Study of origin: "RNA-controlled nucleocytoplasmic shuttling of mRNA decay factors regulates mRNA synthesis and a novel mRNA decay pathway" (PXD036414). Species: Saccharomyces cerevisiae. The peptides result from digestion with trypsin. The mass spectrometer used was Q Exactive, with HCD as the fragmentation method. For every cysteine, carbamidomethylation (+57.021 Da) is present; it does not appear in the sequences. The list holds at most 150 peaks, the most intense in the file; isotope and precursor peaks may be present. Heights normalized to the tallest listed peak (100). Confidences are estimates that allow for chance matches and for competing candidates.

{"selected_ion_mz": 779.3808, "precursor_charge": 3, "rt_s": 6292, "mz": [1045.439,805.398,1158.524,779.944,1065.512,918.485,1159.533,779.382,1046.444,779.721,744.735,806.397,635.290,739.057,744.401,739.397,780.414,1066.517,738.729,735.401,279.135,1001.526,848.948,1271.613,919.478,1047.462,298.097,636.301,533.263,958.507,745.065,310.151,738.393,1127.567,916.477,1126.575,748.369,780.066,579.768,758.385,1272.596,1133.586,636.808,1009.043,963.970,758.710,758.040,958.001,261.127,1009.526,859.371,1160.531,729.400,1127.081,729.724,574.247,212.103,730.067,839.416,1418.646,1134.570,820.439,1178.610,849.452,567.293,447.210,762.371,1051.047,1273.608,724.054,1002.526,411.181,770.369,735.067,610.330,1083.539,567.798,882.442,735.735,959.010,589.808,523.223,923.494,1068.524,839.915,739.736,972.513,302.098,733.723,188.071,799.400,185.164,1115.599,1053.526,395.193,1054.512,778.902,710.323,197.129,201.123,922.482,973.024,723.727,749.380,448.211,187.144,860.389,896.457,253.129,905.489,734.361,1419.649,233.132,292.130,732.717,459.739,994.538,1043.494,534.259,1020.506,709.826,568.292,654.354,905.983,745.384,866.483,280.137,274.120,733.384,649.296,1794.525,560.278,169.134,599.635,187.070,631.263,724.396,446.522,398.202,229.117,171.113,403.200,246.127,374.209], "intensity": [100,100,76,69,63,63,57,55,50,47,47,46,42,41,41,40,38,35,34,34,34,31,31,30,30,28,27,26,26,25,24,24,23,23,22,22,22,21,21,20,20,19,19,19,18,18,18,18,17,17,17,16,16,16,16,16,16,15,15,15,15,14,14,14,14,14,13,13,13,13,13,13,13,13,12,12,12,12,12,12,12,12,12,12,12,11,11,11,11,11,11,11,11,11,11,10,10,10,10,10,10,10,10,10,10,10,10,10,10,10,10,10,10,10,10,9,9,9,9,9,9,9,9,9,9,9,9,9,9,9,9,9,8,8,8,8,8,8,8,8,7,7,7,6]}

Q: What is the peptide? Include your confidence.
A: HCIYGLDADLIM[Oxidation]LGLSTHGPH
Reliability: near certain

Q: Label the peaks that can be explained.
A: [(253.129, "y2"), (310.151, "y3"), (447.210, "y4"), (635.290, "y6"), (748.369, "y7"), (805.398, "y8"), (403.200, "y8(2+)"), (918.485, "y9"), (459.739, "y9(2+)"), (1065.512, "y10"), (533.263, "y10(2+)"), (1178.610, "y11"), (589.808, "y11(2+)"), (298.097, "b2"), (411.181, "b3"), (574.247, "b4"), (631.263, "b5"), (859.371, "b7"), (1045.439, "b9"), (523.223, "b9(2+)"), (1158.524, "b10"), (579.768, "b10(2+)"), (1271.613, "b11"), (1418.646, "b12"), (709.826, "b12(2+)"), (758.040, "precursor-64(3+)"), (779.382, "precursor(3+)"), (171.113, "internal GL"), (187.070, "internal DA"), (201.123, "internal LS"), (229.117, "internal LD"), (233.132, "internal IM[Oxidation]-28"), (246.127, "internal CI-28"), (261.127, "internal IM[Oxidation]"), (274.120, "internal CI"), (302.098, "internal DAD"), (374.209, "internal LIM[Oxidation]"), (710.323, "b12(2+) 13C"), (779.721, "precursor(3+) 13C"), (806.397, "y8 13C"), (1046.444, "b9 13C"), (1066.517, "y10 13C"), (1159.533, "b10 13C"), (1160.531, "b10 13C2"), (1419.649, "b12 13C")]

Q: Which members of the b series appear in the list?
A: b2, b3, b4, b5, b7, b9, b10, b11 and b12.